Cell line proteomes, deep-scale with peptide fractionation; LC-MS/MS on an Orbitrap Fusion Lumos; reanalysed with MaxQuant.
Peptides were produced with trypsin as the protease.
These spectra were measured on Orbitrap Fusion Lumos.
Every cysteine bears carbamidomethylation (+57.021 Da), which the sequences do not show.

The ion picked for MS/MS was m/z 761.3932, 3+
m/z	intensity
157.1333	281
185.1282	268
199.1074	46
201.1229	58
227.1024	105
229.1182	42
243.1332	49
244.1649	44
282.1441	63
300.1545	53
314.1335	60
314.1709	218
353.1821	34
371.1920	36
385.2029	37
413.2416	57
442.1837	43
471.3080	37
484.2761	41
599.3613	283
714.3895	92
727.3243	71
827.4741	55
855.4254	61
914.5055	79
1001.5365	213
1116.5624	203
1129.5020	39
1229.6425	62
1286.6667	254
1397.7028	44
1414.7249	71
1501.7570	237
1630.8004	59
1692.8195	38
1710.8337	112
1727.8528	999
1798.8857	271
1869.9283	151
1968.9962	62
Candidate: ALEVAAPESQGLDSSLDGAARPK (very strong, 99%)
Mods: none
Chemical formula: C96H160N28O36
Calculated mass: 2281.1550 Da
Error: +1.2 ppm
Matched intensity: 95%
Neutral mass: 2281.158 Da
Peaks accounted for:
157.1333 → a2+
185.1282 → b2+
199.1074 → internal-PE-CO
201.1229 → internal-SL
227.1024 → internal-PE
229.1182 → internal-EV
243.1332 → internal-LE
244.1649 → y2+
282.1441 → internal-EVA-H2O
300.1545 → internal-EVA
314.1335 → internal-PES
314.1709 → b3+
371.1920 → internal-EVAA
413.2416 → b4+
471.3080 → y4+
484.2761 → b5+
599.3613 → y6+
714.3895 → y7+
827.4741 → y8+
855.4254 → y17-H2O++
914.5055 → y9+
1001.5365 → y10+
1116.5624 → y11+
1229.6425 → y12+
1286.6667 → y13+
1397.7028 → y14-NH3+
1414.7249 → y14+
1501.7570 → y15+
1630.8004 → y16+
1710.8337 → y17-NH3+
1727.8528 → y17+
1798.8857 → y18+
1869.9283 → y19+
1968.9962 → y20+